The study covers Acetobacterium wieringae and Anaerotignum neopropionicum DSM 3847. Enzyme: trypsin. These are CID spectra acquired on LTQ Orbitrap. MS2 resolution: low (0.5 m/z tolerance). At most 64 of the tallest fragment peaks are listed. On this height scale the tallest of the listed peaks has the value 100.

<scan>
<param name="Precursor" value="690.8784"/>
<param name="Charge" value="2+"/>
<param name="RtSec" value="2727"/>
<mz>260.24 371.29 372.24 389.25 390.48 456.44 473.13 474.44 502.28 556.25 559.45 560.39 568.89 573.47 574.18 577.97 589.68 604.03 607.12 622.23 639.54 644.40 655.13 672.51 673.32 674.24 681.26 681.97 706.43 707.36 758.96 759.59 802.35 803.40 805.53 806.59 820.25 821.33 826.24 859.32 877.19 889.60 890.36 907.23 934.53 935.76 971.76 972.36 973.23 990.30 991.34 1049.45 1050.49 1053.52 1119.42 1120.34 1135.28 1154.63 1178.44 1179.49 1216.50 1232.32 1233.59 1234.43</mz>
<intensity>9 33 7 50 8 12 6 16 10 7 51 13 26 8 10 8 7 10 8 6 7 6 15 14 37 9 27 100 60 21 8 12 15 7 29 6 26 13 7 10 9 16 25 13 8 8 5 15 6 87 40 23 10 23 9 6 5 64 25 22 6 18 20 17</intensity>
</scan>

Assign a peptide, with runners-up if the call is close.
LLTYMDAVDLVK
Est. probability: 99%
Not ruled out: none in contention

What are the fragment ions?
y7-H2O++	371.29
b4-H2O	473.13
y4	474.44
y5-NH3	556.25
y5	573.47
y10++	577.97
b5	622.23
y6	644.40
precursor-H2O++	681.97
y7	759.59
y8	890.36
y9	1053.52
y10	1154.63
b11-H2O	1216.50

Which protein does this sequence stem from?
Iron-dicitrate transporter substrate-binding subunit (ACWI_31950, A0A1F2PDJ9, Acetobacterium wieringae), residues 69 to 80 (not unique: other genes encoding it, 2).

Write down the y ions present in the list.
y4, y5, y6, y7, y8, y9 and y10.

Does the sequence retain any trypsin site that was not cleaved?
None.